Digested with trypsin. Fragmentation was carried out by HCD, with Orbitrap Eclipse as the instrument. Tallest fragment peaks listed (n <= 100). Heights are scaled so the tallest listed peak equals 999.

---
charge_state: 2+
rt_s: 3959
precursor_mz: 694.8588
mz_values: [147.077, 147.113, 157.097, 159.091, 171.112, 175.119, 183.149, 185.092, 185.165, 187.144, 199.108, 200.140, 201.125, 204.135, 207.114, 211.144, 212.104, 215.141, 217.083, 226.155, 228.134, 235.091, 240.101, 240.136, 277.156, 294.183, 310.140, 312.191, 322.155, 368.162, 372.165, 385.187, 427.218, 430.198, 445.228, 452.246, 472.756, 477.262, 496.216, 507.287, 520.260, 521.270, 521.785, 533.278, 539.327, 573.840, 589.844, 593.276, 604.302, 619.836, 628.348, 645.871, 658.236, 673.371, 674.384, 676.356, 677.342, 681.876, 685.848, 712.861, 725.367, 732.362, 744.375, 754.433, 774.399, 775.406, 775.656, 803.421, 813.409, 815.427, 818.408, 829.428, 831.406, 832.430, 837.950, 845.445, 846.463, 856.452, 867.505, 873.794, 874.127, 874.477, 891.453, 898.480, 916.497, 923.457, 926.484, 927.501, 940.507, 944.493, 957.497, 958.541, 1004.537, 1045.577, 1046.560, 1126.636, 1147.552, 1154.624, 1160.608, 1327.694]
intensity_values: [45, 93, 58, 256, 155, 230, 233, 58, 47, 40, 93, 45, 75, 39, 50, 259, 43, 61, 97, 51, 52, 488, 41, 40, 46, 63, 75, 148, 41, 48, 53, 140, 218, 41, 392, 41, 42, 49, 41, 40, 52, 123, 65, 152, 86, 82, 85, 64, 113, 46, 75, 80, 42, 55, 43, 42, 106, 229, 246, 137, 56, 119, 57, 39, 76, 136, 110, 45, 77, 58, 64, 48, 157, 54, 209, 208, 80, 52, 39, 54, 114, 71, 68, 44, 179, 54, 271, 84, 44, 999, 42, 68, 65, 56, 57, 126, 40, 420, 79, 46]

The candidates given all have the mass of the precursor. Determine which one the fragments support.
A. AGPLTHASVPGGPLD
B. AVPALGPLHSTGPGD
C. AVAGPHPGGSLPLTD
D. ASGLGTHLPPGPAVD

It is C, AVAGPHPGGSLPLTD.

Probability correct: 0.99
Fragment ions: 171.112 = b2; 212.104 = PGG internal; 217.083 = y2-H2O; 228.134 = VAG internal; 235.091 = y2; 312.191 = PLT internal; 427.218 = y4-H2O; 445.228 = y4; 472.756 = b11++; 521.270 = b12++; 533.278 = b6; 628.348 = b14++; 685.848 = prec-H2O++; 744.375 = b9; 813.409 = b10-H2O; 831.406 = b10; 856.452 = y9; 916.497 = a11; 926.484 = b11-H2O; 944.493 = b11; 1126.636 = a13; 1147.552 = y12; 1154.624 = b13